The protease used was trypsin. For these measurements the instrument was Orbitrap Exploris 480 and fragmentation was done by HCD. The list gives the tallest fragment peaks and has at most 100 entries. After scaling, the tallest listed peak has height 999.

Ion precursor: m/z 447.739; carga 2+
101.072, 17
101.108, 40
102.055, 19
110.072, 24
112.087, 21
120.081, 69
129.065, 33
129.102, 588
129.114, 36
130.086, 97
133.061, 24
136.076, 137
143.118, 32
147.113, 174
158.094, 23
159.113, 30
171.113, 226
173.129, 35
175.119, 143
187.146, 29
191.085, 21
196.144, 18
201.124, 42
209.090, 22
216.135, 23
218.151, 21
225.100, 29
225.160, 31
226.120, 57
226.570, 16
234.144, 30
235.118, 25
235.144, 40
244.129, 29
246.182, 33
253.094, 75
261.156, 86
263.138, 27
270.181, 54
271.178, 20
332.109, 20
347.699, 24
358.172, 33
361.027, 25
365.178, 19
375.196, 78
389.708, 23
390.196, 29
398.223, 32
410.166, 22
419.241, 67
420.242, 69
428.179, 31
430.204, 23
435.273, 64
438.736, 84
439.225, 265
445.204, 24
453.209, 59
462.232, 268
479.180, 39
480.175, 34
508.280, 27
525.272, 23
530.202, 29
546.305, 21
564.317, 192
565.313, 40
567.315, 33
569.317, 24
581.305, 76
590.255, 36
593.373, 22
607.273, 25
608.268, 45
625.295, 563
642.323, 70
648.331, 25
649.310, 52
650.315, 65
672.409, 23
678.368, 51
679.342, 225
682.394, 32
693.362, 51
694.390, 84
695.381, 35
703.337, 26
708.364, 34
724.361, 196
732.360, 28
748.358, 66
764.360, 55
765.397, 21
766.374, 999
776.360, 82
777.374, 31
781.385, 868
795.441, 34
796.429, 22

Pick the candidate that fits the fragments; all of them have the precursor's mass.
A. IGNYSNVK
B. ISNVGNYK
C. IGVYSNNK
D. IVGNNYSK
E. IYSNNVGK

C, peptide IGVYSNNK.

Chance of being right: 99%
Explained peaks:
101.108,immonium K
129.102,y1-H2O
130.086,y1-NH3
136.076,immonium Y
143.118,a2
147.113,y1
171.113,b2
235.144,VY-CO internal
244.129,y2-NH3
261.156,y2
263.138,VY internal
270.181,b3
358.172,y3-NH3
375.196,y3
438.736,precursor-H2O²⁺
439.225,precursor-NH3²⁺
445.204,y4-NH3
462.232,y4
608.268,y5-NH3
625.295,y5
724.361,y6
748.358,b7
764.360,y7-NH3
781.385,y7
Probable co-eluting peptide: KSDEFIR [z=2] - y1 175.119, b2 216.135, y3 435.273, y4 564.317, b5 607.273, y5 679.342, y6 766.374